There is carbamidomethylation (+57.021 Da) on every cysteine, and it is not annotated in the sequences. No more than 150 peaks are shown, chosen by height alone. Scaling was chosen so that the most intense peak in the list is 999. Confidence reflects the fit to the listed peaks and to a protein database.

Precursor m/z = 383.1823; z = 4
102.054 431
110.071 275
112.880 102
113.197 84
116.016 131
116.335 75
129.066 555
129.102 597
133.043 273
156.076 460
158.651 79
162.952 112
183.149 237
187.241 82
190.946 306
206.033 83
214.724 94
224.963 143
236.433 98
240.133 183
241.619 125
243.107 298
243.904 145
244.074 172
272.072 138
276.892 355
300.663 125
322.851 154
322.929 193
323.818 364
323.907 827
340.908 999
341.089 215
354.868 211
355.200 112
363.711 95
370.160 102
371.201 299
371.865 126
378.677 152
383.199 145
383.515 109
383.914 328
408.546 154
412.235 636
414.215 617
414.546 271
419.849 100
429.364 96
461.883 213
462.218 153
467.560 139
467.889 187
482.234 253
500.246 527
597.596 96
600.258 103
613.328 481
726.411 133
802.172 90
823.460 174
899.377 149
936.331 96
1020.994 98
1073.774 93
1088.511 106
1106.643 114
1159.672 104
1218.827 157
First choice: ECCEKPLLEKSH (99%)
Modifications: only the fixed ones
Elemental formula: C63H104N18O22S2
Precursor error: -0.9 ppm
Matched intensity: 38%
Cleavages seen: 9 of 11
Measured neutral mass: 1528.700 Da
Fragment matches: y1 156.076, y2 243.107, y3 371.201, y4 500.246, y5 613.328, y6 726.411, y6++ 363.711, y7 823.460, y7++ 412.235, y10+++ 414.215, y11+++ 467.560, y4-H2O 482.234, y4-H2O++ 241.619, b2-H2O 272.072, b7-H2O 899.377, a1 102.054, prec-H2O++++ 378.677, imm(H) 110.071, imm(C(cam)) 133.043, y10+++ 13C 414.546

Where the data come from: organism=Homo sapiens. The data were collected using HCD fragmentation.